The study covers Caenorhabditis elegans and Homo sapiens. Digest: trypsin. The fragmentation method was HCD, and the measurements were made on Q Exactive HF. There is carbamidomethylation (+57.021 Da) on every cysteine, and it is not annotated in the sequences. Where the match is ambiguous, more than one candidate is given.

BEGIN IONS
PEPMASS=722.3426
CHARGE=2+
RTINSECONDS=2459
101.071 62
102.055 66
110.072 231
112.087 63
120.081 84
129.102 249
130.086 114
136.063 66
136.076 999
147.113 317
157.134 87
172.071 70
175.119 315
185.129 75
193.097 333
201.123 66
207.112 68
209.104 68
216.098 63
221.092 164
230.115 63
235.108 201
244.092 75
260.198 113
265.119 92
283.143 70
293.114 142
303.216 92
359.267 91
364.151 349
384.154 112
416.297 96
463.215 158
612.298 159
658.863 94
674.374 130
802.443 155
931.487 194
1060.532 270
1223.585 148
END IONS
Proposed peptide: GYYEEQEEIRK - 99%
Modified residues: none; Elemental formula: C63H94N16O23; Calculated monoisotopic mass: 1442.6678 Da; Mass error: +2.0 ppm; Share of listed intensity explained: 62%; Bond coverage: 8 of 10; Protein match: Protein KRI1 homolog (CELE_F54C9.9, Q20760); Taxon: Caenorhabditis elegans; Precursor neutral mass: 1442.671 Da; Order taken from the database: G1-Y2
Identified fragments:
y1: 147.113
y2: 303.216
y3: 416.297
y5: 674.374
y6: 802.443
y7: 931.487
y8: 1060.532
y9: 1223.585
y9^2+: 612.298
b2: 221.092
b3: 384.154
y1-H2O: 129.102
y1-NH3: 130.086
a2: 193.097
int YE-CO: 265.119
int YE: 293.114
Q immonium: 101.071
E immonium: 102.055
R-NH3 immonium: 112.087
Y immonium: 136.076